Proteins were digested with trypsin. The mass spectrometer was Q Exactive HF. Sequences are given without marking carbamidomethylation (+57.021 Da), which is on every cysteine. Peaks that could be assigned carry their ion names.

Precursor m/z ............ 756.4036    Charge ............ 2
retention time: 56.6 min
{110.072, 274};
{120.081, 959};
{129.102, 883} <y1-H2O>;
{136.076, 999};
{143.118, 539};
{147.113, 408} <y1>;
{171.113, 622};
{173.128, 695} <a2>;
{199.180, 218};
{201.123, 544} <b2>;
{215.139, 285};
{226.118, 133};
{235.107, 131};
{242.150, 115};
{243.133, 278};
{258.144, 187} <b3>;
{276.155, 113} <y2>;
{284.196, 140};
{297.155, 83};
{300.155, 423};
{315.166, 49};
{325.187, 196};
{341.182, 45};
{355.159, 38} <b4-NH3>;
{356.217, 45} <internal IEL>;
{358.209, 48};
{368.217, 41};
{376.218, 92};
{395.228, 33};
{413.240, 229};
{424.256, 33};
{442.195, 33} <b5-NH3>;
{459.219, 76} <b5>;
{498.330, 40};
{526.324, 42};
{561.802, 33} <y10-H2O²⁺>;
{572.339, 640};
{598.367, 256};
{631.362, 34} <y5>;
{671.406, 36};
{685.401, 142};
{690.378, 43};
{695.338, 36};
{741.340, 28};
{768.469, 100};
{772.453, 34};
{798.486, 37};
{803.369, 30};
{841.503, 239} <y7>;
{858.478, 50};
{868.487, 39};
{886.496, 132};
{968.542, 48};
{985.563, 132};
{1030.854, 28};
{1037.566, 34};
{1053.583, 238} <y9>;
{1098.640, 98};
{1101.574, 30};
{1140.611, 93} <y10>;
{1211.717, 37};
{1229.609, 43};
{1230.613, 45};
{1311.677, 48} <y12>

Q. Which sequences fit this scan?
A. SLGNSPDPIELIEK (confidence 99%)

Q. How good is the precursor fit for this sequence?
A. Since the calculated m/z is 756.4012, the error works out to +3.1 ppm.

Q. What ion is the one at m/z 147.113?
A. It is y1 at m/z 147.113: the last residue (K), charge 1+.